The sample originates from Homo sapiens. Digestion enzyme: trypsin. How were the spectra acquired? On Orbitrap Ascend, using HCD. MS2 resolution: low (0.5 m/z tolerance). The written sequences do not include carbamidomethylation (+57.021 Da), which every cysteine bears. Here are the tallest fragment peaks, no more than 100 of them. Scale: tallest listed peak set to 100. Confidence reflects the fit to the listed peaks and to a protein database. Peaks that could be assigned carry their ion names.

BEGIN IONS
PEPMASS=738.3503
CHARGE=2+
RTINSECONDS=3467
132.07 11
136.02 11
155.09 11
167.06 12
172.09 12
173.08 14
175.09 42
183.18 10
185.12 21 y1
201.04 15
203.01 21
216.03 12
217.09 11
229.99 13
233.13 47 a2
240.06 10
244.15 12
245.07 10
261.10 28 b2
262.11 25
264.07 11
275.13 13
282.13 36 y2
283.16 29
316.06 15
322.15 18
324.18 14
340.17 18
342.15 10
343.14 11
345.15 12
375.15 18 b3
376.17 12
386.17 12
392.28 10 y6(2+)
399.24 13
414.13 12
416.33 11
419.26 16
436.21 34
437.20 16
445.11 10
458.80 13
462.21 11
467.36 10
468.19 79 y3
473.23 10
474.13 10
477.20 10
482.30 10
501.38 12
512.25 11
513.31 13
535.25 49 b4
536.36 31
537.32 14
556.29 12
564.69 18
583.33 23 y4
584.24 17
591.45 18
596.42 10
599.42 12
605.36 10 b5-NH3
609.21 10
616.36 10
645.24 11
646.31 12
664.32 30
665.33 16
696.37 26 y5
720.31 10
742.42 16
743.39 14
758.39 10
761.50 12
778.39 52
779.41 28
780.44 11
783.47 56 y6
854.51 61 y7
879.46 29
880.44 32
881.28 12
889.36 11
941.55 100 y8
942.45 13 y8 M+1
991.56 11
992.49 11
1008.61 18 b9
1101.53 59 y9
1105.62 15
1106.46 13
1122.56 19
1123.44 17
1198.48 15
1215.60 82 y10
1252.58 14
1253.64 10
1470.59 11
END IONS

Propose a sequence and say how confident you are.
LFNCSASLDWPR[Label:13C(6)15N(4)] - 0.99